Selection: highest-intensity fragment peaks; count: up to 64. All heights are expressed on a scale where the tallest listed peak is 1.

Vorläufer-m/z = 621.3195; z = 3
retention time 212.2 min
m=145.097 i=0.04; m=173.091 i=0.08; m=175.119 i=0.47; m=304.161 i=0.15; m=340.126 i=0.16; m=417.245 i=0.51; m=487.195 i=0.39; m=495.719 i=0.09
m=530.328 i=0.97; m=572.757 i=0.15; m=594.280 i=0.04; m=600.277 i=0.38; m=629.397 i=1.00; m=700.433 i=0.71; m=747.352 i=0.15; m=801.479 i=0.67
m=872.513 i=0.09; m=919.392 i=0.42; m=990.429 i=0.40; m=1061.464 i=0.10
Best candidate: DSHFIFGDAATAVLLER 0.45 or DSHFIFGDAATAVLIER 0.45 or DSHFIFGDAATAVIIER 0.05
Measured neutral mass: 1860.937 Da
Labelled peaks, taking the likeliest candidate: {"y5": 629.397, "y4": 530.328, "y6": 700.433, "y7": 801.479, "y3": 417.245, "y1": 175.119, "b8": 919.392, "b9": 990.429, "b4": 487.195, "b5": 600.277, "b3": 340.126, "b11-H2O^2+": 572.757, "y2": 304.161, "b6": 747.352, "b10": 1061.464, "b9^2+": 495.719, "y8": 872.513, "internal-AT": 173.091, "internal-AT-CO": 145.097}

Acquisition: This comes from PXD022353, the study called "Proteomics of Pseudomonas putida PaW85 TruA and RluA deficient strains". Derived from Pseudomonas putida KT2440. Experimental condition: strain: PaW85 (KT2440 isogenic); material: whole cells; genotype: wild type; medium: M9 glucose + casamino acids; time: mid-log phase. Protease: trypsin. Note that the instrument was LTQ Orbitrap XL.